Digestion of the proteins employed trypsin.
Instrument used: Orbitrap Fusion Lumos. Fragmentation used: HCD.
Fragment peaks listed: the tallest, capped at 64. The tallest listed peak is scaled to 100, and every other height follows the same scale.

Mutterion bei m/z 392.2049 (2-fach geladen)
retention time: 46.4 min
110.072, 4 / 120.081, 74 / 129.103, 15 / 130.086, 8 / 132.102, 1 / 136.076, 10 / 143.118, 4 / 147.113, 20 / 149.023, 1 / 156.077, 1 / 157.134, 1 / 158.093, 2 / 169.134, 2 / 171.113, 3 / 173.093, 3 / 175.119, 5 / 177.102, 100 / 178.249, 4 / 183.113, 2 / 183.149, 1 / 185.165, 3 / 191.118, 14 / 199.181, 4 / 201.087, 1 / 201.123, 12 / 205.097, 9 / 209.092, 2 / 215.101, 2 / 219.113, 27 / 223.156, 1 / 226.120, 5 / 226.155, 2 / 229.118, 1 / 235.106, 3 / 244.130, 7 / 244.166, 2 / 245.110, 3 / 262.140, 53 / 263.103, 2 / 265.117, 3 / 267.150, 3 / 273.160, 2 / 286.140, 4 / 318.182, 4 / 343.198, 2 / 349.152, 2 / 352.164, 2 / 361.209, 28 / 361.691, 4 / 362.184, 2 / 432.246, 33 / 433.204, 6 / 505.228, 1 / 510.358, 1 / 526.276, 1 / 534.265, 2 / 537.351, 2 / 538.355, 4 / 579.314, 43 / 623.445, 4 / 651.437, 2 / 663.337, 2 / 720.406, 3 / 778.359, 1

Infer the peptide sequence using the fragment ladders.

Precursor (2+) at m/z 392.2049: neutral mass 782.395 Da.

Series: y; read from: C-terminus; start: water plus a proton (19.018):
y1 147.113: +128.095 = K
y2 262.140: +115.027 = D
y3 361.209: +99.069 = V
y4 432.246: +71.037 = A
y5 579.314: +147.068 = F
Mass difference, last y ion to MH+: 204.09 = a gap that could be F + G

b ions in order from the N-terminus, measured from a proton (1.007):
b2 205.097: +204.090 = a gap that could be F + G
b3 352.164: +147.067 = F

Result: [204.090 Da]FAVDK, incomplete where a mass is shown.

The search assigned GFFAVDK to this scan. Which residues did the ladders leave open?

204.090 = GF (calculated 204.090)
Its calculated mass is 782.396 Da, and the precursor gives 782.395.

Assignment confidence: confident
Annotated peaks:
120.081	imm(F)
129.103	y1-H2O
130.086	y1-NH3
143.118	AV-CO internal
147.113	y1
171.113	AV internal
177.102	a2
191.118	FA-CO internal
205.097	b2
215.101	VD internal
219.113	FA internal
244.130	y2-H2O
245.110	y2-NH3
262.140	y2
286.140	AVD internal
318.182	FAV internal
343.198	y3-H2O
352.164	b3
361.209	y3
432.246	y4
579.314	y5